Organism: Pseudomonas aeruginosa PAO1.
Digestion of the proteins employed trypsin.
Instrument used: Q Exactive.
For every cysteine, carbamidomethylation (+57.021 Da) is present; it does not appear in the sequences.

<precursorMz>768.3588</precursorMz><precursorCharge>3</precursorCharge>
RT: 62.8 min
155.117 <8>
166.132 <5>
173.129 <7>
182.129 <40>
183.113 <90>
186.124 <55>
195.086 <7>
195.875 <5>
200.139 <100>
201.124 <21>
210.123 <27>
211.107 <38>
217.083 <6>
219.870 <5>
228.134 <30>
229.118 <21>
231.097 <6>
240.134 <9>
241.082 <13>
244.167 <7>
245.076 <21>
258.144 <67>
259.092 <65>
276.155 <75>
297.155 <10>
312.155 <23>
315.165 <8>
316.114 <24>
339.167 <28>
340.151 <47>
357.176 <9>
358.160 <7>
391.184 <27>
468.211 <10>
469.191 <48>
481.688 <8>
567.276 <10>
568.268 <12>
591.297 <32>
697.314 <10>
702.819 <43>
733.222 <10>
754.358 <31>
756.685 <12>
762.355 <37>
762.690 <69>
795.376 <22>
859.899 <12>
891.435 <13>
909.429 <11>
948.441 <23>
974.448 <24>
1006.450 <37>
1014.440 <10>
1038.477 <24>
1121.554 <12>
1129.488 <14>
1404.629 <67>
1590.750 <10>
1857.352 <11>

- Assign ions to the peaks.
  y(2) +EK = 276.155, y(3) +D = 391.184, y(5) +SI = 591.297, y(6) +Y = 754.358, y(7) +H = 891.435, y(8) +G = 948.441, y(12) = 1404.629, y(12)^2+ = 702.819, y(14)^2+ +GK = 795.376, y(15)^2+ +E = 859.899, y(16)^2+ +V = 909.429, y(18)^2+ +EE = 1038.477, b(2) +QV = 228.134, b(3) +E = 357.176, y(2)-H2O = 258.144, b(2)-H2O = 210.123, b(2)-NH3 = 211.107, b(3)-H2O = 339.167, b(3)-NH3 = 340.151, b(4)-H2O = 468.211, b(4)-NH3 = 469.191, b(5)-H2O = 567.276, b(5)-NH3 = 568.268, b(6)-NH3 = 697.314, a(2) = 200.139, parent-H2O^3+ = 762.355, parent-NH3^3+ = 762.690, SI-CO internal = 173.129, SI-H2O internal = 183.113, GK internal = 186.124, GH internal = 195.086, SI internal = 201.124, DE-CO internal = 217.083, VE internal = 229.118, TE internal = 231.097, EE-H2O internal = 241.082, DE internal = 245.076, EE internal = 259.092, EGK-H2O internal = 297.155, EGK internal = 315.165, EEG internal = 316.114, VEE internal = 358.160

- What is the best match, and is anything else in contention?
  #1 QVEEVEGKPTEEGHYSIDEK 0.99

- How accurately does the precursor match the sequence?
  Against the calculated m/z of 768.3606, the error is -2.4 ppm.